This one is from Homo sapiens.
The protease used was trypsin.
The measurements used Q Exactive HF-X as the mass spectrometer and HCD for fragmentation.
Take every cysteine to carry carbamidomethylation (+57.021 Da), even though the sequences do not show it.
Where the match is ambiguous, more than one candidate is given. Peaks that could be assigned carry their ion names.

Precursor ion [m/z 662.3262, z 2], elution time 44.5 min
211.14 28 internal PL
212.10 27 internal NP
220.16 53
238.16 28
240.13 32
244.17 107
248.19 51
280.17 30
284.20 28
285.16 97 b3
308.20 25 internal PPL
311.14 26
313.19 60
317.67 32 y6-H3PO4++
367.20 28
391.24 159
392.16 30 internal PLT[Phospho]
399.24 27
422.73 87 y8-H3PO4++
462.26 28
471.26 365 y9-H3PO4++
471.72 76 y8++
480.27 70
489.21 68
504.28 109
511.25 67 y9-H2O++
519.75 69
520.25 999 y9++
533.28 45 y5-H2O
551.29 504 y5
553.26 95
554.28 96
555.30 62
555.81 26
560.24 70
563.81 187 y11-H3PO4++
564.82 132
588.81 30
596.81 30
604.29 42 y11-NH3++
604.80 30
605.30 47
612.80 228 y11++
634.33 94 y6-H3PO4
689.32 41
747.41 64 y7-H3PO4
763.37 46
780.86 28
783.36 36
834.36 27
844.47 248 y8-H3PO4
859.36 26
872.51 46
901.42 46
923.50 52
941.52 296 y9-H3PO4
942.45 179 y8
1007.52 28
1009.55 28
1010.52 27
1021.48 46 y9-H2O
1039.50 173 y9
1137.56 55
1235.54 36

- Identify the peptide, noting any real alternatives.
  #1 VANPPLT[Phospho]PASDR[Label:13C(6)], 99%

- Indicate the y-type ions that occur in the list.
  y5, y8, y9 and y11.

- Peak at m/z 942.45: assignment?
  Peak m/z 942.45 -> y8: the last 8 residues (PLTPASDR), charge 1+.

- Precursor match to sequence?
  Since the calculated m/z is 662.3236, the error works out to +3.9 ppm.